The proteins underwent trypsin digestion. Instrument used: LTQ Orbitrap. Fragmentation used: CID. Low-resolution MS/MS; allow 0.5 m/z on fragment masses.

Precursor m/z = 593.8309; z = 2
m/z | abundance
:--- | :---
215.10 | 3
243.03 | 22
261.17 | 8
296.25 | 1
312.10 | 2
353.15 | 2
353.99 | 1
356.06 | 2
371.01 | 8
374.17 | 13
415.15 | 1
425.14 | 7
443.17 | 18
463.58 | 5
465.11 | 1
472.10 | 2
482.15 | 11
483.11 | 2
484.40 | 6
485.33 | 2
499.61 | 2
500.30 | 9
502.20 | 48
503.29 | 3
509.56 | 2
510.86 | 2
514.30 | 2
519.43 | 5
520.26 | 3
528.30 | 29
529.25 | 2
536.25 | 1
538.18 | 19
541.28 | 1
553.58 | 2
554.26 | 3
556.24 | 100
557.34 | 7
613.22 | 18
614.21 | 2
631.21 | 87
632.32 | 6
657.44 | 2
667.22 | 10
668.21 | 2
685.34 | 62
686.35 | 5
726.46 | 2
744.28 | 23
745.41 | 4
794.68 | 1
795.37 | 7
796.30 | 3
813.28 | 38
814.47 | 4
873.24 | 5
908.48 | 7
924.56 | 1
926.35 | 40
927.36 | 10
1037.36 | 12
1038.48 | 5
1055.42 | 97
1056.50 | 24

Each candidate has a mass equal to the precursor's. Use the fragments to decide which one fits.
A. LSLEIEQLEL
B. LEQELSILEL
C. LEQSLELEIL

A, sequence LSLEIEQLEL. The number of matched b and y ions is 12 for A, 9 for B and 5 for C.

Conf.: 0.99
Peak identities:
y2 +EL	261.17
y3 +L	374.17
y4 +Q	502.20
y5 +E	631.21
y6 +I	744.28
y7 +E	873.24
b4	443.17
b5 +I	556.24
b6 +E	685.34
b7 +Q	813.28
b8 +L	926.35
b9 +E	1055.42
y2-H2O	243.03
y3-H2O	356.06
y5-H2O	613.22
b4-H2O	425.14
b5-H2O	538.18
b6-H2O	667.22
b7-H2O	795.37
b8-H2O	908.48
b9-H2O	1037.36
a5	528.30
y4 isotope	503.29
b5 isotope	557.34
y5 isotope	632.32
b6-H2O isotope	668.21
b6 isotope	686.35
y6 isotope	745.41
b7 isotope	814.47
b8 isotope	927.36